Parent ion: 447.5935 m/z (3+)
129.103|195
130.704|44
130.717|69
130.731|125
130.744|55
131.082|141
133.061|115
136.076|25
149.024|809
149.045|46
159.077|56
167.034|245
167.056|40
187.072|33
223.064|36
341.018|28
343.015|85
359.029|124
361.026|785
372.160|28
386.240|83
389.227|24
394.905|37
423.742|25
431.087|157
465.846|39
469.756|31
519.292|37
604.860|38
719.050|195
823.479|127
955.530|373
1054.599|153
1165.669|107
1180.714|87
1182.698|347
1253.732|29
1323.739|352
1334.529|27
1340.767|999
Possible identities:
  SAKVPERKLQAN (confidence 0.90)
Mods: none | Chemical formula: C57H101N19O18 | Explained intensity: 41% | Cleavages seen: 5 of 11 | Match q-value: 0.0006 | Source protein: Nucleolar and coiled-body phosphoprotein 1 (NOLC1, Q14978) | Location: 60-71 | Taxon: Homo sapiens | Measured neutral mass: 1339.759 Da | Stretches of unproven order: P5-A11
Marked peaks: 133.061 = y1; 955.530 = y8; 1054.599 = y9; 1182.698 = y10; 394.905 = y10^3+; 1253.732 = y11; 159.077 = b2; 386.240 = b4; 604.860 = b11^2+; 187.072 = y2-17; 469.756 = y8-17^2+; 519.292 = y9-17^2+; 1165.669 = y10-17; 131.082 = a2; 1340.767 = precursor

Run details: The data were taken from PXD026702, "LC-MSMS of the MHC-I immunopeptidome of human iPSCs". Organism of origin: Homo sapiens. The sample: strain: Fibro-iPSC; material: cells; treatment: untreated; extract: MHC class I immunoprecipitation (W6/32). Was there a digestion step? No, the peptides were measured without protease treatment. Tandem mass spectra were obtained on Q Exactive HF.